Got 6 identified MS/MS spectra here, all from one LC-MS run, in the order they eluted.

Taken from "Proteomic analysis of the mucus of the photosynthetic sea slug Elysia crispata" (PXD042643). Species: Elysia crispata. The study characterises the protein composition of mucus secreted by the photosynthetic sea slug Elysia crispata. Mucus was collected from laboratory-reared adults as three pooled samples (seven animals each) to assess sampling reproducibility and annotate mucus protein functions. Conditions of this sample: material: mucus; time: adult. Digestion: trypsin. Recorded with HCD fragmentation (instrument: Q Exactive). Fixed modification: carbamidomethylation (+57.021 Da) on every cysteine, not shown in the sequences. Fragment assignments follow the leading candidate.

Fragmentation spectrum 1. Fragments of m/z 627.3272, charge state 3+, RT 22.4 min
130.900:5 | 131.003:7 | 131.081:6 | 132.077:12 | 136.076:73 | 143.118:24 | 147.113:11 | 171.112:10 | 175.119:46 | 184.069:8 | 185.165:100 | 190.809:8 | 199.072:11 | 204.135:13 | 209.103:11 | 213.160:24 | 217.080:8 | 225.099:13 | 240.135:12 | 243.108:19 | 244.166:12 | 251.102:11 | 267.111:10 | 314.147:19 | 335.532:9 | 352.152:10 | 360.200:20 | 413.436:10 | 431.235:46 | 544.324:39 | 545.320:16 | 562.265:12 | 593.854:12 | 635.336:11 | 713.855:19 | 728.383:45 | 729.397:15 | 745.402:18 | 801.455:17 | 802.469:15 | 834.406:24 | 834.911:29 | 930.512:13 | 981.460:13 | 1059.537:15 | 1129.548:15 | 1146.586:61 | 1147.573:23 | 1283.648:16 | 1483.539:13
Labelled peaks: 175.119 (y1); 360.200 (y3); 431.235 (y4); 544.324 (y5); 801.455 (y7); 930.512 (y8); 1059.537 (y9); 1146.586 (y10); 1283.648 (y11); 834.406 (y15(2+)); 213.160 (b2); 1129.548 (y10-NH3); 185.165 (a2); 199.072 (int(SE-H2O)); 209.103 (int(AH)); 217.080 (int(SE)); 225.099 (int(HS)); 243.108 (int(NQ)); 314.147 (int(NQA)); 834.911 (y15(2+) 13C)
Candidates:
1. LVNQAAHSEEEKLANAR (99%)
Molecular formula: C78H130N26O28 | Precursor mass error: +2.6 ppm | From protein: Fimbrin (RRG08_033962, A0AAE0YRL4)

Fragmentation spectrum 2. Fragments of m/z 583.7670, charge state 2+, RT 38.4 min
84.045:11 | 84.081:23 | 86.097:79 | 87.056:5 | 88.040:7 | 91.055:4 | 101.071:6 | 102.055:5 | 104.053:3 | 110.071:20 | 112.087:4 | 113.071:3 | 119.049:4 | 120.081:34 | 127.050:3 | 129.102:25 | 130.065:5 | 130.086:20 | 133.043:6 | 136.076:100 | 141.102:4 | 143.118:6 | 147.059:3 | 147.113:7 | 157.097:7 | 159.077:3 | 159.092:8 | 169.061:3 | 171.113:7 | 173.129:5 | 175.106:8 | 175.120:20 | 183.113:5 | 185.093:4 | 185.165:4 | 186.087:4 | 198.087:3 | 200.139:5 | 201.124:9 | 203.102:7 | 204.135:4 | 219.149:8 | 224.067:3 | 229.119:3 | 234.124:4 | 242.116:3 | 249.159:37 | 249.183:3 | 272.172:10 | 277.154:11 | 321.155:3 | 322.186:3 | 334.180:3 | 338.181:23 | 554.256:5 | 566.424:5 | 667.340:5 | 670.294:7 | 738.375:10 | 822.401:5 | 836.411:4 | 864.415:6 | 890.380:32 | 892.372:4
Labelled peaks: 175.120 (y1); 322.186 (y2); 670.294 (y5); 890.380 (y7); 277.154 (b2); 334.180 (b3); 249.159 (a2); 143.118 (int(LG-CO)); 171.113 (int(LG)); 86.097 (imm. L/I); 112.087 (imm. R-NH3); 120.081 (imm. F); 133.043 (imm. C(cam)); 136.076 (imm. Y)
Candidates:
1. YLGYSTCFR (95%)
Molecular formula: C53H75N13O15S | Precursor mass error: -2.7 ppm | From protein: serine--tRNA ligase (RRG08_001416, A0AAE1DK78)

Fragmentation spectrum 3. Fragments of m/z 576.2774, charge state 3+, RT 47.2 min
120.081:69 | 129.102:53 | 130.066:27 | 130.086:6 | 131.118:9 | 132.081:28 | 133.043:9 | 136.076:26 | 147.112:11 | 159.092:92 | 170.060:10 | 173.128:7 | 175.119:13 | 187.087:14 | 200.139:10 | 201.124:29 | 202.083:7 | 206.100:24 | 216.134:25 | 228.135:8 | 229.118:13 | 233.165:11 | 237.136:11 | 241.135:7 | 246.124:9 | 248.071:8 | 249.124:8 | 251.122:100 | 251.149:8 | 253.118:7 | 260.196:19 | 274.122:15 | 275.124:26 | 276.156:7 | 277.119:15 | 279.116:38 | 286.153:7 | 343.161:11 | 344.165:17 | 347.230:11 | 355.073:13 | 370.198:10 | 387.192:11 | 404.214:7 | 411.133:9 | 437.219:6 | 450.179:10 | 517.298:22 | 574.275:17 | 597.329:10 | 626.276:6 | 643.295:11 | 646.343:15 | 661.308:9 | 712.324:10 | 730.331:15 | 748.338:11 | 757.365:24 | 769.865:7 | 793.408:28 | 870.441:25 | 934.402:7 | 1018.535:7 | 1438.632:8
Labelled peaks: 147.112 (y1); 276.156 (y2); 404.214 (y3); 517.298 (y4); 646.343 (y5); 793.408 (y6); 275.124 (b2); 574.275 (b5); 661.308 (b6); 748.338 (b7); 934.402 (b8); 129.102 (y1-H2O); 130.086 (y1-NH3); 130.066 (y2-NH3(2+)); 387.192 (y3-NH3); 370.198 (b3-H2O); 643.295 (b6-H2O); 730.331 (b7-H2O); 120.081 (imm. F); 159.092 (imm. W)
Candidates:
1. HHLDASSWFELQEK (99%)
Molecular formula: C78H111N21O24 | Precursor mass error: -0.4 ppm | From protein: Uncharacterized protein (RRG08_017887, A0AAE0XQD7)

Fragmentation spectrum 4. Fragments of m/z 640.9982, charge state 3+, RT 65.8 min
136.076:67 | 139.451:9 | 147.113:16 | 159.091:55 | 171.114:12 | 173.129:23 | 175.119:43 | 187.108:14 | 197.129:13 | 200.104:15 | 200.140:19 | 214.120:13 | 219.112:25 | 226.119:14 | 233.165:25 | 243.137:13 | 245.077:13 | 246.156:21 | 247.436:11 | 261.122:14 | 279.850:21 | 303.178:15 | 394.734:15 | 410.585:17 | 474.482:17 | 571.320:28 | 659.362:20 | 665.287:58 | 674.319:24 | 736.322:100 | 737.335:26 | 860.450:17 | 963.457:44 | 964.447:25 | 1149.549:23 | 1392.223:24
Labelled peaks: 175.119 (y1); 665.287 (y5); 736.322 (y6); 963.457 (y8); 1149.549 (y10); 233.165 (a2)
Candidates:
1. LFQGNVLSVNLACCGIR (90%)
Molecular formula: C82H137N25O24S2 | Precursor mass error: +0.9 ppm | From protein: Uncharacterized protein (RRG08_013977, A0AAE1DAE7)

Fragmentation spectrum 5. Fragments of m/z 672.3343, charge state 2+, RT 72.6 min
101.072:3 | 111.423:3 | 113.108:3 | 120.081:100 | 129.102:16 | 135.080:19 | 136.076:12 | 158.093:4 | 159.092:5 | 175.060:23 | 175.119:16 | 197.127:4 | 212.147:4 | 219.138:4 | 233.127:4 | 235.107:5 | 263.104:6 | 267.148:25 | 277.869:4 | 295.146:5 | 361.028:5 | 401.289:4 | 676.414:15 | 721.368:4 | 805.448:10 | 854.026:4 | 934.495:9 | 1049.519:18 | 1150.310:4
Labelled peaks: 175.119 (y1); 401.289 (y3); 676.414 (y6); 805.448 (y7); 934.495 (y8); 1049.519 (y9); 295.146 (b2); 158.093 (y1-NH3); 267.148 (a2); 235.107 (int(FD-CO)); 263.104 (int(FD)); 120.081 (imm. F)
Candidates:
1. FFDEEGFALLR (99%)
Molecular formula: C64H90N14O18 | Precursor mass error: -1.3 ppm | From protein: Translocon-associated protein subunit delta (RRG08_029150, A0AAE0Y7D5)

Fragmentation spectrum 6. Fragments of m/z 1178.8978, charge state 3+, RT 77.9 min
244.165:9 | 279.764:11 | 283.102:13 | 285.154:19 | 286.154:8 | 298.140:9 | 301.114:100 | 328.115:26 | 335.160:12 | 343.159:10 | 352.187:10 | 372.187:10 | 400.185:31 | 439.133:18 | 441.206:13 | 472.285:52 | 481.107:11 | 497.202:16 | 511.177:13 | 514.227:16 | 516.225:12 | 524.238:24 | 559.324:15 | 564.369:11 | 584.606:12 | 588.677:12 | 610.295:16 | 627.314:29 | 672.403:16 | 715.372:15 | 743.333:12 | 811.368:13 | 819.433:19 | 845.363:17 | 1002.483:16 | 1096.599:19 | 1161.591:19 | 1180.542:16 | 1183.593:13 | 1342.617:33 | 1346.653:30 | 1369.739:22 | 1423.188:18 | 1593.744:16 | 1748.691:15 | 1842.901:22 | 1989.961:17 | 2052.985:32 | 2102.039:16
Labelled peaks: 472.285 (y4); 559.324 (y5); 672.403 (y6); 819.433 (y7); 2052.985 (y20); 301.114 (b3); 400.185 (b4); 514.227 (b5); 627.314 (b6); 1096.599 (y10-CH4SO); 283.102 (b3-H2O); 497.202 (b5-NH3); 610.295 (b6-NH3); 811.368 (b9-NH3); 372.187 (a4); 285.154 (int(NAV)); 328.115 (int(PDD))
Candidates:
1. DNAVNLGGSPDDITIFGESAGASSVGFHM(ox)LSPLSR (90%)
Molecular formula: C151H236N42O54S | Precursor mass error: -0.5 ppm | From protein: Carboxylesterase type B domain-containing protein (RRG08_013216, A0AAE1AHI2)